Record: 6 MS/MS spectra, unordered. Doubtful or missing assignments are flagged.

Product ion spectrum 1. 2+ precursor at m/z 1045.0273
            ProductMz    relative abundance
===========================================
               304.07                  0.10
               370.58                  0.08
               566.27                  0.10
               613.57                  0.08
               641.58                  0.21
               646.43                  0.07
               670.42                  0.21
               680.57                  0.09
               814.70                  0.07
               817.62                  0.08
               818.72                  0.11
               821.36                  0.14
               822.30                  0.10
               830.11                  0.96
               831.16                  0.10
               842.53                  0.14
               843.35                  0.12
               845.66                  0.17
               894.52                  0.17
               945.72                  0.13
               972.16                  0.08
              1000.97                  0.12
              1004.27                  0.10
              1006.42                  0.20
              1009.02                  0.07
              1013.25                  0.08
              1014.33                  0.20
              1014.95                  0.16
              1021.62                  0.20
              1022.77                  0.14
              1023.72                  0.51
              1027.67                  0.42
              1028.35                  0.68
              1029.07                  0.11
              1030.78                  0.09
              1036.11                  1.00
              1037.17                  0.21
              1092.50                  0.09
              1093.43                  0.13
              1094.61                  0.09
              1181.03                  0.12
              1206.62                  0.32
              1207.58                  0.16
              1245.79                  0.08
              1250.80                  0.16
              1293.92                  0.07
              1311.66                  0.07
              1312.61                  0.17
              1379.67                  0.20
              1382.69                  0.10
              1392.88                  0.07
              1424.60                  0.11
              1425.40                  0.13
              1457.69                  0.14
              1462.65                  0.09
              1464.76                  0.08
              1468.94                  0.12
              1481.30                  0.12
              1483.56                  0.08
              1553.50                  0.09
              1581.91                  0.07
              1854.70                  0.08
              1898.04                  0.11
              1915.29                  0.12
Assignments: 1462.65 y14 | 894.52 y17²⁺ +E(na)SS | 1013.25 b10 | 1311.66 b13 +AIN | 1392.88 b14-H2O | 1464.76 b15-NH3 | 1898.04 b19-NH3 | 670.42 a7 | 1382.69 a14 | 1036.11 precursor-H2O²⁺
Proposed sequence: LSTESSAFPAAINVAATFNR, carrying a sodium ion in place of a proton (+21.982 Da) at an undetermined site [0.35] / none of these [0.65]

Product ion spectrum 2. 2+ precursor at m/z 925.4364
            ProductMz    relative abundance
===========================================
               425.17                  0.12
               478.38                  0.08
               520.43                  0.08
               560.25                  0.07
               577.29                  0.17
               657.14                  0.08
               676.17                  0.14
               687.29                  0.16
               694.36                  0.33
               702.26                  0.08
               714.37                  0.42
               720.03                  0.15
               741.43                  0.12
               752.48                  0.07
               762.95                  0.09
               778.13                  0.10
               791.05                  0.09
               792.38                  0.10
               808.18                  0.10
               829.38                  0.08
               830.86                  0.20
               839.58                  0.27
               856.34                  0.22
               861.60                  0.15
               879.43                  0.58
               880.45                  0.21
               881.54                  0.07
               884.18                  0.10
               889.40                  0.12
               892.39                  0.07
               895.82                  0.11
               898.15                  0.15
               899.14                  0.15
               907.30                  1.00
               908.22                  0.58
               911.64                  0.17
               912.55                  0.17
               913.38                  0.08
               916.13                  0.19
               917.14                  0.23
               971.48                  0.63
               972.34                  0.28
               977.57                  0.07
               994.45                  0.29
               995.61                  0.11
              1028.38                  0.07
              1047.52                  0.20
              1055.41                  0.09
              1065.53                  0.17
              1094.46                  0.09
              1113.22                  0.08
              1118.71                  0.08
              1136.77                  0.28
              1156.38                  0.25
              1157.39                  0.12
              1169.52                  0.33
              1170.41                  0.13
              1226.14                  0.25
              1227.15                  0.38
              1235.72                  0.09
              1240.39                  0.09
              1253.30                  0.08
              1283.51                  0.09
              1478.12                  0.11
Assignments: 694.36 y6 | 879.43 y8 +GQ | 994.45 y9 +N(deam) | 1065.53 y10 +A | 1235.72 y12 +VA | 478.38 b4 | 714.37 b6 +HV | 856.34 b8 +AA | 971.48 b9 +N(deam) | 1028.38 b10 +G | 1156.38 b11 +Q | 977.57 y9-NH3 | 1047.52 y10-H2O | 880.45 y8 iso1 | 972.34 b9 iso1 | 995.61 y9 iso1 | 1157.39 b11 iso1
Proposed sequence: AYENHVAAN(deam)GQPPSHEK [0.99]
Modifications: deamidation on N9 | Precursor error: +10.4 ppm | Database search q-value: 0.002

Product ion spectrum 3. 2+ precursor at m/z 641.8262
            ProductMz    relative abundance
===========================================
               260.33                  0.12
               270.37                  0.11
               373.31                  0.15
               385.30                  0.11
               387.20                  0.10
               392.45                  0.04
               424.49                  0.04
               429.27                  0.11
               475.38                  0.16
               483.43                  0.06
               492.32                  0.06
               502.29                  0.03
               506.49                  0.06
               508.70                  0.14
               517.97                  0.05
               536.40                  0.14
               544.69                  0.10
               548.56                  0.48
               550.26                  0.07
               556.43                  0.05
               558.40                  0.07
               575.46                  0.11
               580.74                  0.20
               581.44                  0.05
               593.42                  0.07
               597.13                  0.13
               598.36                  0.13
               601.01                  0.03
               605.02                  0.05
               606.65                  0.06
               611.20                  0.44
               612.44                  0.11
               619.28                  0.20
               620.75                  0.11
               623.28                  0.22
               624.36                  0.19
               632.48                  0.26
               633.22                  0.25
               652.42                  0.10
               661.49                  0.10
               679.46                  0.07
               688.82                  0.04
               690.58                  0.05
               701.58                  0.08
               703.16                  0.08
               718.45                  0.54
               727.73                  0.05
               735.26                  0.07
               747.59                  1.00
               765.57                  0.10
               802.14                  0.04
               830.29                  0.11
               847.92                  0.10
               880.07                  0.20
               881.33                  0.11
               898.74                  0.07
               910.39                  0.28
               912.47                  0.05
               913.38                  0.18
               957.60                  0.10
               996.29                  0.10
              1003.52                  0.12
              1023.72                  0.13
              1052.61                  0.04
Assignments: 385.30 y3 +PLR | 548.56 y4 +Y | 619.28 y5 +A | 690.58 y6 +A | 747.59 y7 +G | 910.39 y8 +Y | 1023.72 y9 +L | 260.33 b2 +(cam)-SD | 373.31 b3 +L | 536.40 b4 +Y | 593.42 b5 +G | 270.37 y2-H2O | 575.46 b5-H2O | 633.22 precursor-H2O²⁺
Proposed sequence: (cam)-SDLYGAAYPLR [0.60] / none of these [0.40]

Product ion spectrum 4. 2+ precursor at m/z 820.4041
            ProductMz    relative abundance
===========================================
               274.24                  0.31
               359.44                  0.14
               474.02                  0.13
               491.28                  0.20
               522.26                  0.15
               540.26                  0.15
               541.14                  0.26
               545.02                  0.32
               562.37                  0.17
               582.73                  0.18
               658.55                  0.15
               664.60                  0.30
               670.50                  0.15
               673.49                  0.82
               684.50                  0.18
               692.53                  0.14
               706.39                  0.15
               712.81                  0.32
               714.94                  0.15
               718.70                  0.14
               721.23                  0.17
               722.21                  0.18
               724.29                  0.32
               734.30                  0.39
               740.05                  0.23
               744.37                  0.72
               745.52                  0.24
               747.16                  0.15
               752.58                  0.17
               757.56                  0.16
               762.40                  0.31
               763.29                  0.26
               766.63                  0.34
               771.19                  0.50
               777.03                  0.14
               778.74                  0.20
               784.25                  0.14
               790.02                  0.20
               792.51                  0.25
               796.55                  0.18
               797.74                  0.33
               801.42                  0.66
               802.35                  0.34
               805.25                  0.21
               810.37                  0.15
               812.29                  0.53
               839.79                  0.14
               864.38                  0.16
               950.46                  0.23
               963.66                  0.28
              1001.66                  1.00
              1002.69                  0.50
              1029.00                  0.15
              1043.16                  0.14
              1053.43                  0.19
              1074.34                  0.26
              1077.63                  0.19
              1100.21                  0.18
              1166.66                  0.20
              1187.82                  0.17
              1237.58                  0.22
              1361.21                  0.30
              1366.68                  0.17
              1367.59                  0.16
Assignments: 274.24 y2 +VR | 673.49 y6 | 744.37 y7 +A | 1001.66 y10 +GEA | 706.39 y14²⁺ | 540.26 b5 | 1166.66 b12 | 1237.58 b13 +A | 1366.68 b14 +E | 522.26 b5-H2O | 1077.63 b11-H2O | 812.29 precursor-NH3²⁺ | 745.52 y7 iso1 | 1002.69 y10 iso1 | 1367.59 b14 iso1
Proposed sequence: LDVD(-h2o)DVGEAAQAAEVR [0.35] / LDVDD(-h2o)VGEAAQAAEVR [0.35] / LD(-h2o)VDDVGEAAQAAEVR [0.15]
The fragments leave the site open.

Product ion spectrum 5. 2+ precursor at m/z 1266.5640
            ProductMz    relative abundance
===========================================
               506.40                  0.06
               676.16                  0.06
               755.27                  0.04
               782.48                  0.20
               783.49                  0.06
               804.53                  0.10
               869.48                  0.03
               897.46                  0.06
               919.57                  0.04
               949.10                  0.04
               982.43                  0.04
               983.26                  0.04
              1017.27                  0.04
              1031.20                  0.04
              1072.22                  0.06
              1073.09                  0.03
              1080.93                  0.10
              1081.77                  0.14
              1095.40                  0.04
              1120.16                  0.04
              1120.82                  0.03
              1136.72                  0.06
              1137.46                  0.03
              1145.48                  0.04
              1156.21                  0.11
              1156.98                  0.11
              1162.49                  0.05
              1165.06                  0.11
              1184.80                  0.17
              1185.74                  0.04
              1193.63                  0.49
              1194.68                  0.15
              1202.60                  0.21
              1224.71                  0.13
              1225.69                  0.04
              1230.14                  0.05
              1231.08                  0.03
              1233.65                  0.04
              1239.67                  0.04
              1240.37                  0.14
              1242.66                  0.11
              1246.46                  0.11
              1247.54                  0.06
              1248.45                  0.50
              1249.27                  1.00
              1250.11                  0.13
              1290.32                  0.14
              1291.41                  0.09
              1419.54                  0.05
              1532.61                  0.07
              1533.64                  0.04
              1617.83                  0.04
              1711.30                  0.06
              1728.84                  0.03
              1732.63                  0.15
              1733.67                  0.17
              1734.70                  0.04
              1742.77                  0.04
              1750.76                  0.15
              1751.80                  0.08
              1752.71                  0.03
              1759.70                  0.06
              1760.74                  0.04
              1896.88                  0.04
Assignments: no ion series assigned
Proposed sequence: unknown

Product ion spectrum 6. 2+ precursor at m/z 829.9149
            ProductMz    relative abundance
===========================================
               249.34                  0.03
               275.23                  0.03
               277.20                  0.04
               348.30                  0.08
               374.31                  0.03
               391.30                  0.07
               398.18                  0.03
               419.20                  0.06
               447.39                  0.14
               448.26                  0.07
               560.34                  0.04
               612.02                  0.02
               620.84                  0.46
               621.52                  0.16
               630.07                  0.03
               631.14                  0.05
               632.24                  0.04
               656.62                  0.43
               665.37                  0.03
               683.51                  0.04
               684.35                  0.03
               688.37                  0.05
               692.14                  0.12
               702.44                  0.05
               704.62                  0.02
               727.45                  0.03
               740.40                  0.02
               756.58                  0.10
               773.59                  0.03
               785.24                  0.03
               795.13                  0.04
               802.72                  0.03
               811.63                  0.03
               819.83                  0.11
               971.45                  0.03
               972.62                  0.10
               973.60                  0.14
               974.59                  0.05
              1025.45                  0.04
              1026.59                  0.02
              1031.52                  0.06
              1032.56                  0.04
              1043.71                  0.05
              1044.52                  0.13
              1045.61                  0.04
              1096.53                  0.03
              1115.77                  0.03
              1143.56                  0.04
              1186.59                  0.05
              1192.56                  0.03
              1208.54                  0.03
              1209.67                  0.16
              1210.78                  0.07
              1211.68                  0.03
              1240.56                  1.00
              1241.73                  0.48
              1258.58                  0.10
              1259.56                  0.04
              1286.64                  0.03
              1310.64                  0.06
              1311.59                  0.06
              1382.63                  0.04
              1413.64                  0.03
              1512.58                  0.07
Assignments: 374.31 y3 +QVK | 688.37 y5 +WQ | 785.24 y6 +D(-h2o) | 1044.52 y9 +DGS | 1143.56 y10 +V | 1240.56 y11 +P | 620.84 y11²⁺ | 1311.59 y12 +A | 656.62 y12²⁺ | 1382.63 y13 +A | 692.14 y13²⁺ | 277.20 b2 +LY | 348.30 b3 +A | 419.20 b4 +A | 971.45 b10 | 1413.64 b13 +WQQ | 1512.58 b14 +V | 391.30 a4 | 702.44 a7 | 1045.61 y9 iso1 | 1241.73 y11 iso1
Proposed sequence: LYAAPVDGSD(-h2o)WQQVK [0.60] / LYAAPVD(-h2o)GSDWQQVK [0.20] / LYAAPVDGS(-h2o)DWQQVK [0.10]
The fragments leave the site open.

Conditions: This one is from Serendipita vermifera MAFF 305830. Proteins were digested with trypsin. Expect fragment mass errors of up to 0.5 m/z.